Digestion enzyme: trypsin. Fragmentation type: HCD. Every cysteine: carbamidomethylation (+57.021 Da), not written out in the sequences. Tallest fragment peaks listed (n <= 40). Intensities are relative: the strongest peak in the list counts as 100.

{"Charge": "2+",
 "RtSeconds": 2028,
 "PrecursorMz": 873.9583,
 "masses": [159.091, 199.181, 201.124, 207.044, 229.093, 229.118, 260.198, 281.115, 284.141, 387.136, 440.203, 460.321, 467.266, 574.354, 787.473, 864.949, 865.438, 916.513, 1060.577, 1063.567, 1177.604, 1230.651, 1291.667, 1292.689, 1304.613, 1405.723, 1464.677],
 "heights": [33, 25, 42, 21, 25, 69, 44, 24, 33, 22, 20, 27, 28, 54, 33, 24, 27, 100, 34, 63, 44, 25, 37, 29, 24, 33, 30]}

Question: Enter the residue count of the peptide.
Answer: Residues: 15.

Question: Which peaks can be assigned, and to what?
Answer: y2 at 260.198; y4 at 460.321; y5 at 574.354; y7 at 787.473; y8 at 916.513; y9 at 1063.567; y10 at 1177.604; y11 at 1291.667; y12 at 1405.723; b2 at 229.118; a2 at 201.124; precursor-H2O 2+ at 864.949; precursor-NH3 2+ at 865.438; int. NN at 229.093

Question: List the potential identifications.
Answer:
#1 LDINNNFENVNSIIK	very strong, 99%

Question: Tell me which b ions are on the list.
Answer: b2.

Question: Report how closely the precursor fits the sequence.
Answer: The mass error is +4.1 ppm, as the calculated m/z is 873.9547.